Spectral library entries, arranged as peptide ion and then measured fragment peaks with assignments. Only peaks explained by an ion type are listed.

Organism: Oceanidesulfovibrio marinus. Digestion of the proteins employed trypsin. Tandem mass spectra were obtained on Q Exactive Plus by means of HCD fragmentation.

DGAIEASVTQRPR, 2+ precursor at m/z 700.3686
642.853;100(y12^2)  244.092;49(b3)
457.761;25(y8^2)  691.360;21(precursor-H2O^2)
272.171;20(y2)  175.119;18(y1)
1026.532;13(y9-NH3)  173.055;11(b2)
897.490;10(y8-NH3)  357.176;10(b4)
578.825;9(y10^2)  640.352;9(y5-NH3)
826.454;9(y7-NH3)  914.520;7(y8)
1043.559;6(y9)  243.134;6(int. IE)
657.379;6(y5)  112.087;6(immonium R-NH3)
522.284;5(y9^2)  843.482;5(y7)
1128.561;5(b11)  739.420;4(y6-NH3)
614.342;4(y11^2)  329.182;4(a4)
216.098;3(a3)  314.171;3(int. AIE)
422.243;3(y7^2)  157.133;3(int. AI-CO)
411.245;3(y3-NH3)  556.329;2(y4)
157.108;2(y1-H2O)  255.144;2(y2-NH3)
486.217;2(b5)  539.304;2(y4-NH3)
371.192;2(int. GAIE)  1139.612;2(y10-NH3)
633.848;2(y12-H2O^2)  557.256;2(b6)
185.128;2(int. AI)
Probability: 0.99

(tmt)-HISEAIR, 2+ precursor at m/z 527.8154
175.119;100(y1)  230.170;68(cleaved tag)
767.426;38(b5)  367.229;33(b1)
384.216;31(b5^2)  359.240;30(y3)
688.399;24(y6)  696.389;22(b4)
110.072;17(immonium H)  158.093;16(y1-NH3)
575.315;16(y5)  480.314;16(b2)
880.512;14(b6)  271.177;11(y2-NH3)
348.697;11(b4^2)  518.811;11(precursor-H2O^2)
339.234;10(a1)  112.087;10(immonium R-NH3)
339.693;5(b4-H2O^2)  157.108;5(y1-H2O)
342.214;5(y3-NH3)  567.343;5(b3)
678.377;4(b4-H2O)  288.203;4(y2)
739.430;4(a5)  288.119;3(int. SEA)
852.512;3(a6)  668.396;3(a4)
488.283;3(y4)
Probability: 0.99